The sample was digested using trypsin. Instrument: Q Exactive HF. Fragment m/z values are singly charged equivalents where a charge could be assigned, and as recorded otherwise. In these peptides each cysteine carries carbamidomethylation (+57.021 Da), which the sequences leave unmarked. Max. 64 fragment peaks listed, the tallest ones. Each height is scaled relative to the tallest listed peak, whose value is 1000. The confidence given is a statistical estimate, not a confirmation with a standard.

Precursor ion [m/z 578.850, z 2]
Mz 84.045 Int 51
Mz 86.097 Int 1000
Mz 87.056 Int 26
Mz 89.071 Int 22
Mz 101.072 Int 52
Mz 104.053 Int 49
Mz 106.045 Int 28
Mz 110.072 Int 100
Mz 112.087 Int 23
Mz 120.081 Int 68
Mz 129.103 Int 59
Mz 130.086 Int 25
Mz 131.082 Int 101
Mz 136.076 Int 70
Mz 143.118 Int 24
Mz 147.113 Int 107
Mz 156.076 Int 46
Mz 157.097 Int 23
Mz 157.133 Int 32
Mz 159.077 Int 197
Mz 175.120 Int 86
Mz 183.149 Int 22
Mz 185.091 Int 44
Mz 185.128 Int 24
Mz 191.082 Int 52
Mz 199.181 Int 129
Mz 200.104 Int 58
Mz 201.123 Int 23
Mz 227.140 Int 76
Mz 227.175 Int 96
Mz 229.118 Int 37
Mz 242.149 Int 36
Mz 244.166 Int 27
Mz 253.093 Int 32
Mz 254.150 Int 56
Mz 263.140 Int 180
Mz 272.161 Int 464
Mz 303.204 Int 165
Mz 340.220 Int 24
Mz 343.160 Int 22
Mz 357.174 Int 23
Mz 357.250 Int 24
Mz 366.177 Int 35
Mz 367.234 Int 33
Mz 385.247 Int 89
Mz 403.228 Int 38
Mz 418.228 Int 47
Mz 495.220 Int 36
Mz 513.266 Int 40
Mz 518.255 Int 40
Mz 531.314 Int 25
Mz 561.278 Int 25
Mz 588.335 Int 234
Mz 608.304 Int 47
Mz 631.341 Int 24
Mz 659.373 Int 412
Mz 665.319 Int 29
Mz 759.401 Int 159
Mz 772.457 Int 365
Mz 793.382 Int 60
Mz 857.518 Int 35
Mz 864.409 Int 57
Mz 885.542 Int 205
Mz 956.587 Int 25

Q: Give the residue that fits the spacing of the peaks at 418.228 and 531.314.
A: With a residue mass of 113.084, leucine or isoleucine (L/I) matches the gap of 113.086.

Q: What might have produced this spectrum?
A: {"SALLLAGLDGVK": 0.99}

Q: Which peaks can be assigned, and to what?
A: 147.113 y1 | 303.204 y3 | 418.228 y4 | 531.314 y5 | 588.335 y6 | 659.373 y7 | 772.457 y8 | 885.542 y9 | 159.077 b2 | 272.161 b3 | 385.247 b4 | 129.103 y1-H2O | 130.086 y1-NH3 | 254.150 b3-H2O | 367.234 b4-H2O | 131.082 a2 | 244.166 a3 | 357.250 a4 | 157.097 internal GV | 157.133 internal AL-CO | 185.128 internal AL | 199.181 internal LL-CO | 201.123 internal LD-CO | 227.175 internal LL | 229.118 internal LD | 242.149 internal LAG | 343.160 internal GLDG | 357.174 internal AGLD | 86.097 L/I immonium

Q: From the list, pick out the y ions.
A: y1, y3, y4, y5, y6, y7, y8 and y9.

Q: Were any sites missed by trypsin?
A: Missed cleavages: none.

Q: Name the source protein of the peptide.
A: Glutamine synthetase (glnA3, A0ABY3Z7X3), residues 372 to 383.